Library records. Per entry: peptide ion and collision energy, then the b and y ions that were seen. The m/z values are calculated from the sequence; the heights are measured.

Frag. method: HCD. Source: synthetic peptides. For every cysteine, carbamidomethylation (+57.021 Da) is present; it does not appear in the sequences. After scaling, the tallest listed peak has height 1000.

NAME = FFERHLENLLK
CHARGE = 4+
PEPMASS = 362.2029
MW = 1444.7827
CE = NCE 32
MZ INTENSITY Ion
147.113 1000 y1
187.144 50 y3++
260.197 560 y2
295.144 90 b2
359.177 270 b5++
373.281 60 y3
415.719 150 b6++
433.758 40 y7++
480.240 200 b7++
487.324 50 y4
537.262 180 b8++
576.330 60 y9++
580.288 290 b4
616.366 50 y5
650.346 60 b10++
717.347 540 b5
830.431 60 b6
959.473 60 b7

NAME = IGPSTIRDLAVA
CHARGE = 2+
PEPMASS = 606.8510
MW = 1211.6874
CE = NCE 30
MZ INTENSITY Ion
171.113 240 b2
189.123 560 y2
260.160 40 y3
268.166 20 b3
355.198 70 b4
420.732 110 b8++
456.245 310 b5
477.274 480 b9++
488.271 10 y5
512.793 410 b10++
521.798 540 y10++
550.309 50 y11++
562.327 60 b11++
569.329 20 b6
644.373 80 y6
725.430 30 b7
757.457 140 y7
840.457 130 b8
858.504 190 y8
945.536 180 y9
953.541 170 b9
1024.579 1000 b10
1042.589 140 y10
1099.611 340 y11
1123.647 40 b11

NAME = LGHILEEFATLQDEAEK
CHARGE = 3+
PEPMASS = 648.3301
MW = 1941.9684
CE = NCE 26
MZ INTENSITY Ion
147.113 70 y1
276.155 50 y2
308.172 110 b3
332.195 10 b6++
347.193 80 y3
360.164 60 y6++
396.716 80 b7++
416.706 150 y7++
421.256 90 b4
467.230 140 y8++
470.250 160 b8++
476.235 90 y4
502.748 60 y9++
505.769 110 b9++
534.340 80 b5
556.293 160 b10++
576.283 20 y10++
591.262 390 y5
612.835 20 b11++
663.382 130 b6
719.321 1000 y6
792.425 440 b7
832.405 500 y7
834.417 20 b15++
915.449 30 y16++
933.452 640 y8
939.493 350 b8
1004.490 220 y9
1010.531 290 b9
1111.578 160 b10
1151.558 30 y10
1224.662 20 b11

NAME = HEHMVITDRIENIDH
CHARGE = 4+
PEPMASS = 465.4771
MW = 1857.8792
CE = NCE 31
MZ INTENSITY Ion
156.077 910 y1
202.587 120 b3++
267.109 180 b2
268.108 310 b4++
271.104 340 y2
317.642 240 b5++
374.184 40 b6++
384.188 40 y3
404.168 720 b3
409.211 10 y10+++
424.708 10 b7++
448.733 120 y7++
454.559 20 b11+++
492.574 40 b12+++
498.231 60 y4
506.246 80 y8++
531.600 10 y13+++
535.208 510 b4
556.770 820 y9++
568.611 30 b14+++
613.312 1000 y10++
627.273 30 y5
634.277 240 b5
662.846 330 y11++
681.335 30 b11++
728.367 80 y12++
738.357 130 b12++
740.357 20 y6
747.361 20 b6
1112.533 30 y9

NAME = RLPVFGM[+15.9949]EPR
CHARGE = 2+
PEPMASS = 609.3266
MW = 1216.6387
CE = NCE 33
MZ INTENSITY Ion
175.119 130 y1
270.192 80 b2
272.172 1000 y2
401.214 20 y3
466.314 20 b4
474.734 30 y8++
613.382 40 b5
670.404 30 b6
752.340 30 y6
817.439 40 b7
946.482 270 b8
948.461 80 y8
1061.545 50 y9

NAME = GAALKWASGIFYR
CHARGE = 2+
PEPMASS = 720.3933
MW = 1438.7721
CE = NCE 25
MZ INTENSITY Ion
175.119 50 y1
200.103 330 b3
313.187 320 b4
338.182 30 y2
441.282 80 b5
485.251 70 y3
564.303 260 y9++
598.335 20 y4
620.846 110 y10++
627.361 200 b6
655.356 160 y5
656.364 160 y11++
691.883 30 y12++
698.398 110 b7
742.388 250 y6
785.430 60 b8
813.425 470 y7
842.452 10 b9
955.536 40 b10
999.505 1000 y8
1102.604 20 b11
1127.600 280 y9
1240.684 30 y10
1265.668 20 b12

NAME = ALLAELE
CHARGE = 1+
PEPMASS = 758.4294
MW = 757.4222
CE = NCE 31
MZ INTENSITY Ion
148.060 160 y1
185.128 850 b2
261.145 370 y2
298.213 1000 b3
369.250 360 b4
390.187 40 y3
461.224 90 y4
498.292 430 b5
611.376 50 b6

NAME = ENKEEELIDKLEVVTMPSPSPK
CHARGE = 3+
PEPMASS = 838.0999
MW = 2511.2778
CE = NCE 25
MZ INTENSITY Ion
147.113 83 y1
244.093 42 b2
244.166 208 y2
501.230 42 b4
612.335 1000 y6
630.273 42 b5
671.348 250 b11++
706.895 208 y13++
735.870 542 b12++
743.376 417 y7
759.316 42 b6
785.404 583 b13++
820.950 208 y15++
834.938 708 b14++
844.423 1000 y8
872.400 83 b7
877.492 83 y16++
885.462 417 b15++
943.492 750 y9
950.982 375 b16++
985.484 292 b8
1006.535 208 y18++
1042.560 542 y10
1071.056 250 y19++
1100.511 167 b9
1135.103 208 y20++
1171.603 458 y11
1284.687 167 y12

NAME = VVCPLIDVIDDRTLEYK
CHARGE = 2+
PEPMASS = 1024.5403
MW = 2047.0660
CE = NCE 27
MZ INTENSITY Ion
199.144 59 b2
310.176 177 y2
359.175 294 b3
569.312 118 b5
682.396 118 b6
797.423 59 b7
809.452 118 y6
845.457 824 y14++
896.491 59 b8
924.479 177 y7
925.472 1000 y15++
1039.505 118 y8
1152.589 118 y9
1251.658 118 y10
1366.685 412 y11
1479.769 118 y12
1689.906 412 y14
1738.904 118 b15
1849.936 59 y15